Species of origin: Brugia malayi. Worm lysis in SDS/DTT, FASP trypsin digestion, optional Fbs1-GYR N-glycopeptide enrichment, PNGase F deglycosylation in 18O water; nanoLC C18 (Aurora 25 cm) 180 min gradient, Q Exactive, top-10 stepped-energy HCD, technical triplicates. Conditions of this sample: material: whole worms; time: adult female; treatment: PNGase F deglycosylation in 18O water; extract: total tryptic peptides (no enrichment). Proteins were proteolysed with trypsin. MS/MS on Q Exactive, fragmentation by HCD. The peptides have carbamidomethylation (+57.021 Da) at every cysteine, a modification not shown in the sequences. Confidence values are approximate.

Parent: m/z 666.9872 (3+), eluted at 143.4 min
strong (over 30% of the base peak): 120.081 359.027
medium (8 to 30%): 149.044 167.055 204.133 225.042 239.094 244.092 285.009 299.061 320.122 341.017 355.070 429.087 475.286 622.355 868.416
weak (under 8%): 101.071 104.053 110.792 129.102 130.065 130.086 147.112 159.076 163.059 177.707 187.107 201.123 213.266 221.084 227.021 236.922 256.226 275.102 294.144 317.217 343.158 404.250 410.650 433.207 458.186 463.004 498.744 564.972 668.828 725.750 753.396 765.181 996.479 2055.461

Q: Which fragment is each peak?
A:
  147.112 y1
  204.133 y2
  317.217 y3
  404.250 y4
  475.286 y5
  622.355 y6
  753.396 y7
  868.416 y8
  996.479 y9
  498.744 y9^2
  320.122 b3
  433.207 b4
  129.102 y1-18
  130.086 y1-17
  187.107 y2-17
  343.158 DVQ internal
  458.186 DVQD internal
  101.071 imm(Q)
  104.053 imm(M)
  120.081 imm(F)

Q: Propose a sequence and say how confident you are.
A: DGFIDVQDLQDMFASLGK
Conf.: 99%
Close rivals: none

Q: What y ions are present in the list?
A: y1, y2, y3, y4, y5, y6, y7, y8 and y9.

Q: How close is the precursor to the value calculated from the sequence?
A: We calculate m/z 666.9874, so the error is -0.3 ppm.

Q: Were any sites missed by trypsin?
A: Missed sites: 0.